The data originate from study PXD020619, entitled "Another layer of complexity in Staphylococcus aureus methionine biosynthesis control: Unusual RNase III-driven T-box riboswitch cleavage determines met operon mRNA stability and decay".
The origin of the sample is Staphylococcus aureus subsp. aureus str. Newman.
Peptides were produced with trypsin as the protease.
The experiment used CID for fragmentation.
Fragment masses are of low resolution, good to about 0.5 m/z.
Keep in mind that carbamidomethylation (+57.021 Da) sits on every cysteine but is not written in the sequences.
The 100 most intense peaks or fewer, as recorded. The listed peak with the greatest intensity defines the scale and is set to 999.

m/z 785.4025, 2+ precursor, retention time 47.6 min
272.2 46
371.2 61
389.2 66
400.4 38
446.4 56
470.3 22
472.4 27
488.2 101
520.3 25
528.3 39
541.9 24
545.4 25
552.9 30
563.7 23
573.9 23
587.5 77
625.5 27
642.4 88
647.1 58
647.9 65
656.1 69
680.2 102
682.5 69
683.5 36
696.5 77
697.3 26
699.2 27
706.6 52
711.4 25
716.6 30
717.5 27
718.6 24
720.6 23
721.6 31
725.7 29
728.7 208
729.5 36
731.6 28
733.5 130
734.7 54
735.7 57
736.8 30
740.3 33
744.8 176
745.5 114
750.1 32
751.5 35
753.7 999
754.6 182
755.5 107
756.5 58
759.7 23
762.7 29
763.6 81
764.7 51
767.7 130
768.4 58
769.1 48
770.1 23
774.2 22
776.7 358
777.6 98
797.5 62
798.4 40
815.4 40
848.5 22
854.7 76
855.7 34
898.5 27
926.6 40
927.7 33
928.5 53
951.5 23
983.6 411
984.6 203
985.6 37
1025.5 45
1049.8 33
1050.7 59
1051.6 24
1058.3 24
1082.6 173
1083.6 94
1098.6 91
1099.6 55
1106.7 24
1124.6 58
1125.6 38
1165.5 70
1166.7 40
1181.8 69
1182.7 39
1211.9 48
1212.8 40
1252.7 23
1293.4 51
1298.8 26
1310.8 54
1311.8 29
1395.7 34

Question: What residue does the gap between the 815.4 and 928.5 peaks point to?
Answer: The spacing of 113.1 matches leucine or isoleucine (L/I), whose residue mass is 113.1.

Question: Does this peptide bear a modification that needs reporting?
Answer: Affirmative: oxidation on M3.

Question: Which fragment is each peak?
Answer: y2 272.2 | y3 400.4 | y4 528.3 | y5 642.4 | y6 755.5 | y7 854.7 | y8 983.6 | y9 1098.6 | y11^2 680.2 | y12^2 728.7 | b7 815.4 | b8 928.5 | b11 1298.8 | b12 1395.7 | b7-18 797.5 | b9-17 1025.5 | parent-18^2 776.7 | y6 M+1 756.5 | y7 M+1 855.7 | y8 M+1 984.6 | y9 M+1 1099.6

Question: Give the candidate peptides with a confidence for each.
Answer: NPM[Oxidation]IDEVINQKPR - very likely, 90%